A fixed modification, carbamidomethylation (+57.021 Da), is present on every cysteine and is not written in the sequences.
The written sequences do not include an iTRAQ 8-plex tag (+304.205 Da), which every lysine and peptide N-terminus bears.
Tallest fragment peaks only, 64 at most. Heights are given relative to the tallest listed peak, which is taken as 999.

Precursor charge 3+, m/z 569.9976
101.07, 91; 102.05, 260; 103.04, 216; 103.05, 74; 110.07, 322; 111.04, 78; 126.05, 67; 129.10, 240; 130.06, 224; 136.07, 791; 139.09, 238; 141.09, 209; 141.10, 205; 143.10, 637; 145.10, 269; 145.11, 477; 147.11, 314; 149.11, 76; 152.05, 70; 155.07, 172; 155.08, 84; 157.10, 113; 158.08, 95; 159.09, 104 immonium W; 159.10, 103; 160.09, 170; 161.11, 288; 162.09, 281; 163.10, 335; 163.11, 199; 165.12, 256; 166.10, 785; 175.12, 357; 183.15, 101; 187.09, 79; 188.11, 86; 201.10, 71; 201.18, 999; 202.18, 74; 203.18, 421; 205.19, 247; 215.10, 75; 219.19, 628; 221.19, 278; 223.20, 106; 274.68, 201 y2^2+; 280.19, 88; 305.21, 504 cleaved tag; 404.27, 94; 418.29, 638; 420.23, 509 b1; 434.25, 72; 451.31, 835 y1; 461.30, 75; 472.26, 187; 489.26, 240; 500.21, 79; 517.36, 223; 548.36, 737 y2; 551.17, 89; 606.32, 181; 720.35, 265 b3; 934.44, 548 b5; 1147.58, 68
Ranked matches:
1) DWNVDLIPK | 0.99
PTMs: only the fixed ones; Molecular formula: C65[13C]14H126N18[15N]2O21; Monoisotopic mass: 1706.9817 Da; Precursor mass error: -6.3 ppm; Explained intensity: 22%; Bonds covered: 5 of 8; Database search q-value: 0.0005; Observed mass: 1706.971 Da

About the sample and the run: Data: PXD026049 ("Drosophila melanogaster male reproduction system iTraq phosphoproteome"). The biological source of the sample is Drosophila melanogaster. Sample details: material: male reproductive system (testis, accessory gland, ejaculatory duct, ejaculatory bulb); extract: TiO2 phosphopeptide enrichment; mixed conditions: Wolbachia wMel-infected and uninfected males, 3 replicates each. Digestion protease: trypsin. The spectra come from Q Exactive HF, and fragmentation was by HCD.